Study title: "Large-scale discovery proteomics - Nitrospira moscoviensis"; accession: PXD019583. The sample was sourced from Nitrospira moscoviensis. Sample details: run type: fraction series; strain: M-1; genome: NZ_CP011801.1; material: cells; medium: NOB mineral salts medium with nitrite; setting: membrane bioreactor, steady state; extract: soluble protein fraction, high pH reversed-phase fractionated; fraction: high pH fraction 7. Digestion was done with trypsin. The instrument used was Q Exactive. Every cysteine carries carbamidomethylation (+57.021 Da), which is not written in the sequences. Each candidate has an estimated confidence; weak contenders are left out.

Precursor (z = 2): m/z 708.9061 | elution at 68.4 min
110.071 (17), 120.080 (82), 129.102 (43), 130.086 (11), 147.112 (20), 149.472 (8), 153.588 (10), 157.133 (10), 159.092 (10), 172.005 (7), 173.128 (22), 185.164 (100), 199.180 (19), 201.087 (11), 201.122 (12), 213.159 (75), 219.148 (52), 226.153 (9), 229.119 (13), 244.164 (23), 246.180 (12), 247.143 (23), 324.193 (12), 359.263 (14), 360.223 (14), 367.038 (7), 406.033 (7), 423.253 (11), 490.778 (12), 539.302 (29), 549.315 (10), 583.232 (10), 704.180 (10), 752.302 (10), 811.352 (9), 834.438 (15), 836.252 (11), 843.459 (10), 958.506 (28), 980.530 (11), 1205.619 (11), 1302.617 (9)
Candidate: IVFVDNQELIVK
Confidence: near certain, 99%
Competing matches: none found
Molecular formula: C66H109N15O19 | Theoretical neutral mass: 1415.8024 Da | Intensity explained: 56% | Cleavages seen: 6 of 11 | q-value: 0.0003 | From protein: Uncharacterized protein (NITMOv2_3171, A0A0K2GF33) | Protein positions: 7-18 | Organism: Nitrospira moscoviensis | Order taken from the database: I1-V2, D5-L9
Peak annotations: {"120.080": "immonium F", "129.102": "y1-18", "130.086": "y1-17", "147.112": "y1", "185.164": "a2", "213.159": "b2", "219.148": "internal VF-28", "246.180": "y2", "247.143": "internal VF", "359.263": "y3", "360.223": "b3", "958.506": "y8"}